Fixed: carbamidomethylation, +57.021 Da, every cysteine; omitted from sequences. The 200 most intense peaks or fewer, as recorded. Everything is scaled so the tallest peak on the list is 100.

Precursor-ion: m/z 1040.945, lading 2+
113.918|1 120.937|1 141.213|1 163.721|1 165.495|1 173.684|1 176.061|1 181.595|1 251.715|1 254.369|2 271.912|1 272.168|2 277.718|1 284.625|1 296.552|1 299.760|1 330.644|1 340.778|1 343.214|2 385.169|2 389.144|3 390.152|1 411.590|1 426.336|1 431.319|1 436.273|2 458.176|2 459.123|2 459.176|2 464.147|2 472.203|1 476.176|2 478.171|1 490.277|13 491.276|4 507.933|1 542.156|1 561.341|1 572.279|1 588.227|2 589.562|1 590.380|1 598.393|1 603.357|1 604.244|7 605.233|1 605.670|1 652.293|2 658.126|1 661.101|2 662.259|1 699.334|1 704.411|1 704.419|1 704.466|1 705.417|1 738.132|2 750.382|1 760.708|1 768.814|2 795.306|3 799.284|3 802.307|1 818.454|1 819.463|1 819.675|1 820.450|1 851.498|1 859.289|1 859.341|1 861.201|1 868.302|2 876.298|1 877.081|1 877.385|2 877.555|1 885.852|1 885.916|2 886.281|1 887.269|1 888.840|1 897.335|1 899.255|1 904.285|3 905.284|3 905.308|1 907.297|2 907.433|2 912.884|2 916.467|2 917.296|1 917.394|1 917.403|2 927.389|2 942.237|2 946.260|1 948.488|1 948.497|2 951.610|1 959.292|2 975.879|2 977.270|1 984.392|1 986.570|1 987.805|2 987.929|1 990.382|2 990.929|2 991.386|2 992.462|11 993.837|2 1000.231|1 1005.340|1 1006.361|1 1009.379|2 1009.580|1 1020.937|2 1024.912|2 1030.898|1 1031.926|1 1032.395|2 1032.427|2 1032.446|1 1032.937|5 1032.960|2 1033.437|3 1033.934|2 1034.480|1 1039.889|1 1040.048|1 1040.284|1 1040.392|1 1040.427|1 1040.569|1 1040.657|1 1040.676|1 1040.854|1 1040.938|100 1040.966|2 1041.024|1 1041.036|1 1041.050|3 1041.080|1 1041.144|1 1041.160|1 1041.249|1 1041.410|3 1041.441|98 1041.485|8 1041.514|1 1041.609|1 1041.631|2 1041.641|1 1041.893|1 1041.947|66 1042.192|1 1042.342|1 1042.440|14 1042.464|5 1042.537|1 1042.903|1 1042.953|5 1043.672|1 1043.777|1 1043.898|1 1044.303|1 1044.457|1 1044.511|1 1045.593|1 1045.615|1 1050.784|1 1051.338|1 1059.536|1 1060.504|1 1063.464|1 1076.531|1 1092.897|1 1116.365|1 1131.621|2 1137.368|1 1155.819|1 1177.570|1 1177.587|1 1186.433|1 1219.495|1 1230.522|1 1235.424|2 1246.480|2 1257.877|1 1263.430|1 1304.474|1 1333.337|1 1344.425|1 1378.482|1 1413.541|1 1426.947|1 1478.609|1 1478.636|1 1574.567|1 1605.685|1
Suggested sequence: LDCSQGY(ph)TEENTIFAPR
Confidence: 99%
Modifications: phosphorylation on Y7; Molecular formula: C85H130N23O34PS; Theoretical neutral mass: 2079.8609 Da; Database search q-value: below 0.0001
Assigned peaks: 272.17 -> y(2); 343.21 -> y(3); 389.14 -> b(3); 458.18 -> b(4)-H2O; 476.18 -> b(4); 490.28 -> y(4); 491.28 -> y(4) isotope; 603.36 -> y(5); 604.24 -> b(5); 704.41 -> y(6); 705.42 -> y(6) isotope; 818.45 -> y(7); 886.28 -> b(7)-H2O; 887.27 -> b(7)-NH3; 904.29 -> b(7); 905.28 -> b(7) isotope; 975.88 -> y(16)-NH3++; 984.39 -> y(16)++; 1005.34 -> b(8); 1031.93 -> precursor-H2O++; 1032.43 -> precursor-NH3++; 1032.94 -> precursor-NH3++ isotope; 1033.44 -> precursor-NH3++ 2nd isotope; 1033.93 -> precursor-NH3++ 3rd isotope; 1040.94 -> precursor++; 1076.53 -> y(9); 1116.37 -> b(9)-H2O; 1177.57 -> y(10); 1235.42 -> a(10); 1263.43 -> b(10); 1574.57 -> b(13)-NH3; 1605.69 -> y(13)

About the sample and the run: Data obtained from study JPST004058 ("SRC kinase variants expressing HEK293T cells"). organism=Homo sapiens. The sample: strain: HEK293T; material: cell lysate; extract: TiO2 phosphopeptide enrichment. Peptides were generated by digestion with trypsin.